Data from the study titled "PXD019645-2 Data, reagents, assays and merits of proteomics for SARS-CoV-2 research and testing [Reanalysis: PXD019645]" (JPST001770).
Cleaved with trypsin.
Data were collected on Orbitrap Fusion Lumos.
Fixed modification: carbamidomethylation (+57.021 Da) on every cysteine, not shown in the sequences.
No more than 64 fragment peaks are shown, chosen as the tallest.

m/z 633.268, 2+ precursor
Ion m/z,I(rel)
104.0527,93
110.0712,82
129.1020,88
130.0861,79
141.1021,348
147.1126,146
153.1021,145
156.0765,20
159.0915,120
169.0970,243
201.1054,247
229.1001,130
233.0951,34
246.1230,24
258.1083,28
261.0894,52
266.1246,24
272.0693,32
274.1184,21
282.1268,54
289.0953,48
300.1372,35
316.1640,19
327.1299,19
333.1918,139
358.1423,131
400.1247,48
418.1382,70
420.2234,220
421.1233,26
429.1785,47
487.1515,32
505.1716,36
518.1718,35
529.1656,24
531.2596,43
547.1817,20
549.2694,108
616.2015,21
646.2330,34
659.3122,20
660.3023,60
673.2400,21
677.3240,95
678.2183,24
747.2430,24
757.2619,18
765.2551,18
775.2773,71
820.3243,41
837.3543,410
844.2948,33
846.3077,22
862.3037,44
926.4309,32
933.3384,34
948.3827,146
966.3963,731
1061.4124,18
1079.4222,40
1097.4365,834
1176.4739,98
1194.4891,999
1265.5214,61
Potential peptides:
* APMECQESWK [99%]
Mods: only the fixed ones
Formula: C53H80N14O18S2
Backbone bonds with an ion: 9 of 9
Measured neutral mass: 1264.521 Da
What each peak is: y9 1194.4891; y8 1097.4365; y7 966.3963; y6 837.3543; a2 141.1021; PM-28 internal 201.1054; b2 169.0970; y3 420.2234; y1 147.1126; y7-18 948.3827; y2 333.1918; PME internal 358.1423; PM internal 229.1001; immonium W 159.0915; y4 549.2694; y9-18 1176.4739; y5 677.3240; immonium M 104.0527; y1-18 129.1020; y1-17 130.0861; PMECQE internal 775.2773; ECQ internal 418.1382; parent 1265.5214; y5-17 660.3023; b3-18 282.1268; ME internal 261.0894; CQ internal 289.0953; ECQ-18 internal 400.1247; b4 429.1785; y4-18 531.2596; y6-17 820.3243; y8-18 1079.4222; CQES internal 505.1716; b3 300.1372; PMEC internal 518.1718; ME-28 internal 233.0951; b8 933.3384; PMECQ internal 646.2330; QE internal 258.1083; MEC internal 421.1233; SW-28 internal 246.1230; b7 846.3077; SW internal 274.1184; y5-18 659.3122; ECQE internal 547.1817; y2-17 316.1640